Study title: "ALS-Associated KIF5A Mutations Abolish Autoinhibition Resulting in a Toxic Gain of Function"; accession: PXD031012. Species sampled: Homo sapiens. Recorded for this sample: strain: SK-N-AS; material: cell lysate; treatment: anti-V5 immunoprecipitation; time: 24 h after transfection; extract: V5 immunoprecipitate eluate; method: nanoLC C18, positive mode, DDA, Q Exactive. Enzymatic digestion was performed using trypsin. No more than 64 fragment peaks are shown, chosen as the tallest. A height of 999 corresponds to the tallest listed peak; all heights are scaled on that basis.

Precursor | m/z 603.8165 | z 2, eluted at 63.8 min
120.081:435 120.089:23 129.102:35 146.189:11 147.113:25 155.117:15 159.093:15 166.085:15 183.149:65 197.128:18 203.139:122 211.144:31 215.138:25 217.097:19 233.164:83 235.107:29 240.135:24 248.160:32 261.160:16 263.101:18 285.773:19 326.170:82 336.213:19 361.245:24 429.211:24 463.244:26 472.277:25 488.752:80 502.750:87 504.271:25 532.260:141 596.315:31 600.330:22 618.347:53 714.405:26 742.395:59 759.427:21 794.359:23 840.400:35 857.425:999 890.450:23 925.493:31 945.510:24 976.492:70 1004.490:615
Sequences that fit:
- GGFNRPLDFIA, 99%
Modified residues: none | Elemental formula: C56H83N15O15 | Monoisotopic mass: 1205.6193 Da | Precursor mass error: -0.7 ppm | Backbone bonds with an ion: 5 of 10 | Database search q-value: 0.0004 | Source protein: U4/U6.U5 small nuclear ribonucleoprotein 27 kDa protein (SNRNP27, Q8WVK2) | Neutral mass: 1205.618 Da | Residues whose order the peaks leave open: G1-F3, N4-R5, P6-L7, I10-A11
Labelled peaks: 120.081 Imm-F, 183.149 internal PL-CO, 203.139 y2, 211.144 internal PL, 233.164 internal FI-CO, 235.107 internal DF-CO, 261.160 internal FI, 263.101 internal DF, 326.170 internal PLD, 429.211 b8^2+, 502.750 b9^2+, 532.260 b5, 714.405 a7, 742.395 b7, 840.400 b8-NH3, 857.425 b8, 945.510 y8, 976.492 a9, 1004.490 b9